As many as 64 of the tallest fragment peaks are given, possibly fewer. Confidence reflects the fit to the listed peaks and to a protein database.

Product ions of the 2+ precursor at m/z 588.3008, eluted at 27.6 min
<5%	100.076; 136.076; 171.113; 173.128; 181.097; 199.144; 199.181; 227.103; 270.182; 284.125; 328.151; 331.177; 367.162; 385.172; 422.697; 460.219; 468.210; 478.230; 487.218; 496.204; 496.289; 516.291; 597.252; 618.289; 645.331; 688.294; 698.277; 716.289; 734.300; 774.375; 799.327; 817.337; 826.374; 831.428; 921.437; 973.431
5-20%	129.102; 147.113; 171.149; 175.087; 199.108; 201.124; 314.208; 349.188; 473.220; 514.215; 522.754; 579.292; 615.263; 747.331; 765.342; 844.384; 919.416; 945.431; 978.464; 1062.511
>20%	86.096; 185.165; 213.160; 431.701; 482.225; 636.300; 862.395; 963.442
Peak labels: 86.096 -> L/I immonium; 129.102 -> y1-H2O; 147.113 -> y1; 171.113 -> int(TP-CO); 173.128 -> int(VT-CO); 181.097 -> int(TP-H2O); 185.165 -> a2; 199.108 -> int(TP); 201.124 -> int(VT); 213.160 -> b2; 227.103 -> int(PE); 284.125 -> int(PEG); 314.208 -> b3; 328.151 -> int(TPE); 331.177 -> y2-H2O; 349.188 -> y2; 385.172 -> int(TPEG); 422.697 -> y7-H2O(2+); 431.701 -> y7(2+); 460.219 -> y3-H2O; 473.220 -> y8-H2O(2+); 478.230 -> y3; 482.225 -> y8(2+); 514.215 -> int(PEGTE); 522.754 -> y9-H2O(2+); 579.292 -> parent-H2O(2+); 618.289 -> y5-H2O; 636.300 -> y5; 716.289 -> int(PEGTEW[+15.9949]); 747.331 -> y6-H2O; 765.342 -> y6; 844.384 -> y7-H2O; 862.395 -> y7; 945.431 -> y8-H2O; 963.442 -> y8; 1062.511 -> y9
Assignment: IVTPEGTEW[+15.9949]K, good
Formula: C53H82N12O18
Theoretical neutral mass: 1174.5870 Da
Mass error: +0.0 ppm
Share of listed intensity explained: 86%
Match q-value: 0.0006
Organism: Prevotella intermedia

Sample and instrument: The sample comes from Prevotella intermedia ATCC 25611 = DSM 20706. Sample details: strain: ATCC 25611. Protein cleavage by trypsin. Acquisition was done on Orbitrap Fusion Lumos.